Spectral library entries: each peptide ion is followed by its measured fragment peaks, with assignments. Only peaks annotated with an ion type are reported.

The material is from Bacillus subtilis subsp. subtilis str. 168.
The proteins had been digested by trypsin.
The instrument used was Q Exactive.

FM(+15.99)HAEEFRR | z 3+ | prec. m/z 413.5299
102.055 30 E immonium
110.072 441 H immonium
112.087 44 R-NH3 immonium
120.081 999 F immonium
157.109 24 y1-H2O
158.093 19 y1-NH3
175.119 263 y1
181.108 54 internal HA-CO
209.104 95 internal HA
231.113 131 b2-CH4SO
239.648 153 y3 2+
259.092 26 internal EE
295.108 15 b2
304.172 24 y4 2+
320.134 30 internal HAE-H2O
338.145 21 internal HAE
368.172 10 b3-CH4SO
461.264 17 y3-NH3
478.286 13 y3
590.306 13 y4-NH3
719.341 17 y5-NH3
790.384 26 y6-NH3
807.410 180 y6
927.442 41 y7-NH3
944.470 321 y7
1027.508 112 y8-CH4SO
Certainty: very strong